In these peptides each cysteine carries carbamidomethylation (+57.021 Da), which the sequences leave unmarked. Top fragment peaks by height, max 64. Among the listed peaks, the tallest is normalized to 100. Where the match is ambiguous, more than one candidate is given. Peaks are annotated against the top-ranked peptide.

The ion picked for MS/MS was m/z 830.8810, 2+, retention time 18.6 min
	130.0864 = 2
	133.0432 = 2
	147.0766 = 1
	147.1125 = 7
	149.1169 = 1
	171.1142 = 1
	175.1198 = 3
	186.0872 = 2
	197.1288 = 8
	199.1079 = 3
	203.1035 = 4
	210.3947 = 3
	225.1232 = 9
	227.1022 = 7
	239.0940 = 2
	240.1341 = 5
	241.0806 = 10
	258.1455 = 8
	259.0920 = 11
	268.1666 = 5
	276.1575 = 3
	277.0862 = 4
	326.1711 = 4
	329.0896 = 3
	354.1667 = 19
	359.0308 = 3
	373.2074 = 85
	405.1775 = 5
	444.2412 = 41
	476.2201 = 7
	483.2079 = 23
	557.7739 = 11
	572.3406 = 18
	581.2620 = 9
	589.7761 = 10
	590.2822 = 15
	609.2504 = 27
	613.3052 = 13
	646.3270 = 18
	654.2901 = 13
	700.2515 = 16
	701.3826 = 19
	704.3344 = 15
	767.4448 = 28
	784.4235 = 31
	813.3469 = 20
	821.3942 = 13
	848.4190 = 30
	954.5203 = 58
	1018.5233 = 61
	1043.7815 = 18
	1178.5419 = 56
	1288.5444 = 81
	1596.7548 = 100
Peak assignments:
- y3, 373.2074
- b11, 1288.5444
- y9, 1018.5233
- y9-64, 954.5203
- y10, 1178.5419
- y4, 444.2412
- y7-64, 784.4235
- y7, 848.4190
- b10^2+, 609.2504
- b4, 483.2079
- b7, 813.3469
- b3, 354.1667
- y6, 701.3826
- y5, 572.3406
- b6, 700.2515
- y11^2+, 654.2901
- int EE, 259.0920
- y10^2+, 589.7761
- int EE-18, 241.0806
- b2, 225.1232
- y10-17^2+, 581.2620
- y2-18, 258.1455
- a2, 197.1288
- int PE, 227.1022
- y1, 147.1125
- int M[Oxidation]EKA, 476.2201
- int M[Oxidation]EK, 405.1775
- int M[Oxidation]E, 277.0862
- a3, 326.1711
- int PE-28, 199.1079
- y2, 276.1575
- y1-17, 130.0864
- C(cam) immonium, 133.0432
- int GL, 171.1142
Ranked matches:
#1 [Gln->pyro-Glu]-QLEECGLM[Oxidation]EKAPEK: 99%
Mods: cyclisation to pyroglutamate on the N-terminus and oxidation on M8
Backbone bonds with an ion: 12 of 13
Protein match: Small ribosomal subunit protein eS19 (CHLRE_02g106600v5, A8I403)
Taxon: Chlamydomonas reinhardtii
Measured neutral mass: 1659.747 Da

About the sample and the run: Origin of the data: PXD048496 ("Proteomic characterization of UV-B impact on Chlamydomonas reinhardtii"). Organism(s): Chlamydomonas reinhardtii. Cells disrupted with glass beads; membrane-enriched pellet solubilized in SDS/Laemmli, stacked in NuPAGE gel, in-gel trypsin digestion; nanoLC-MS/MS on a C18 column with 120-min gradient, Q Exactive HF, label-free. The sample: material: cells, membrane-enriched pellet; treatment: control (UV-B blocked); time: 16 h; medium: High Salt Medium. Proteolysis: trypsin. MS instrument: Q Exactive HF.